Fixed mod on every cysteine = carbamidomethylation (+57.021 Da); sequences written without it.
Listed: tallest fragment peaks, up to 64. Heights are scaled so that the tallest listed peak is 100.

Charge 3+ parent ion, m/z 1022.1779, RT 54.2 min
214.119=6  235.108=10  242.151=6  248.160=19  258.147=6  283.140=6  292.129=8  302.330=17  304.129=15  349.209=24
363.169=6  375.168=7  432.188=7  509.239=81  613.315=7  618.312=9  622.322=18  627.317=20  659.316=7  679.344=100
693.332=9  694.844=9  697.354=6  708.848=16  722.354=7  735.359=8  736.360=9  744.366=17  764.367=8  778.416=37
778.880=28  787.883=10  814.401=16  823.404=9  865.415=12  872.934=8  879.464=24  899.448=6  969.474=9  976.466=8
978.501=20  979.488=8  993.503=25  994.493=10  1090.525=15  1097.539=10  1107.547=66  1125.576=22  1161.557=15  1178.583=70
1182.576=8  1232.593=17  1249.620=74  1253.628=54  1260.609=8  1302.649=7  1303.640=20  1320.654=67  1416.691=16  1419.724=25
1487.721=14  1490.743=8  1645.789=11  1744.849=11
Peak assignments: 248.160 y2 +TK, 349.209 y3 +T, 509.239 y4 +C, 622.322 y5 +L, 679.344 y6 +G, 778.416 y7 +V, 879.464 y8 +T, 993.503 y9 +N, 1107.547 y10 +N, 1178.583 y11 +A, 1249.620 y12 +A, 1320.654 y13 +A, 1419.724 y14 +V, 214.119 b3 +GVG, 693.332 b8, 764.367 b9 +A, 865.415 b10 +T, 978.501 b11 +L, 1125.576 b12 +F, 1253.628 b14 +GA, 627.317 b14++, 1416.691 b15 +Y, 708.848 b15++, 1487.721 b16 +A, 744.366 b16++, 787.883 b17++ +S, 1645.789 b18 +A, 823.404 b18++, 872.934 b19++ +V, 979.488 b22++ +AAA, 1090.525 y10-NH3, 1161.557 y11-NH3, 1232.593 y12-NH3, 1302.649 y13-H2O, 1303.640 y13-NH3, 618.312 b14-H2O++, 735.359 b16-H2O++, 778.880 b17-H2O++, 814.401 b18-H2O++, 899.448 b20-H2O++, 235.108 int AY, 242.151 int AVA, 292.129 int GAY, 363.169 int GAYA, 375.168 int LCT, 432.188 int GLCT
Leading candidate: GVGDGVAHATLFGAYASAVAAANNTVGLCTTK
Conf.: 99%

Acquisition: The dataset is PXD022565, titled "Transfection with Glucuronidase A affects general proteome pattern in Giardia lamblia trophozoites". The sample under study is from Giardia duodenalis assemblage B. The sample: strain: WBC6; material: trophozoites; genotype: wild type (untransfected); medium: modified TYI-S-33. Protease for the digest: trypsin. Instrument and fragmentation method: Q Exactive HF, HCD.